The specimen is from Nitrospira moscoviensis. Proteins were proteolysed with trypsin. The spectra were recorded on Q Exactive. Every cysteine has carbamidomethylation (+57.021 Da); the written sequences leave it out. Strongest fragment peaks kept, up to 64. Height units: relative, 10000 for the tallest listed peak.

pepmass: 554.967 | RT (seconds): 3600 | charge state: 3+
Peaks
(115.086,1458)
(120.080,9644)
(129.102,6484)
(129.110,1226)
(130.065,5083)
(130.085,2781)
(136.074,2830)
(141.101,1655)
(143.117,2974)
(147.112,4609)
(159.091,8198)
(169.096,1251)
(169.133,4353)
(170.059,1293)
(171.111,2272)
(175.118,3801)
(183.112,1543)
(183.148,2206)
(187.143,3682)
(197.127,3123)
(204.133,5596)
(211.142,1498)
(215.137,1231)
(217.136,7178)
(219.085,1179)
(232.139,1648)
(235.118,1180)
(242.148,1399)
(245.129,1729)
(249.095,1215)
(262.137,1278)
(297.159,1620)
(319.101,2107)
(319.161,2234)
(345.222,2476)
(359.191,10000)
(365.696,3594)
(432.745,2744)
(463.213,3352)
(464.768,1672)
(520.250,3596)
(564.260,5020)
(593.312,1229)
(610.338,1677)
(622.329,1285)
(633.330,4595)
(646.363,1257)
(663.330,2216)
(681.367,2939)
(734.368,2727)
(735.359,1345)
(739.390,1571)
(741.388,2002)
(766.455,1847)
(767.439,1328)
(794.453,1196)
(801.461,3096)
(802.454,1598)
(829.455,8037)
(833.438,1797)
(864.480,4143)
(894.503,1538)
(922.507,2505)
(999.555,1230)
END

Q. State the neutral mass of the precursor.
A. It comes to 1661.879 Da, via (m/z − 1.00728) × 3.

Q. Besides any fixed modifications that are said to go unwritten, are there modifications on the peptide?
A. No modifications to list.

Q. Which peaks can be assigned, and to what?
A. y1-H2O at 129.102; y1-NH3 at 130.085; y1 at 147.112; W immonium at 159.091; y2 at 262.137; b5-NH3++ at 297.159; y3 at 359.191; b5 at 610.338; b6 at 681.367; y6 at 741.388; a7 at 766.455; b7 at 794.453; b8 at 922.507

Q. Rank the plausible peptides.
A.
1. LDRPQALQWPVPDK (0.99)

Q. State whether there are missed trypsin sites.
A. No.

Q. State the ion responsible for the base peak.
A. m/z 359.191, ion y3, the last 3 residues (PDK), charge 1+.

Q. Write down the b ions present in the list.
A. b5, b6, b7 and b8.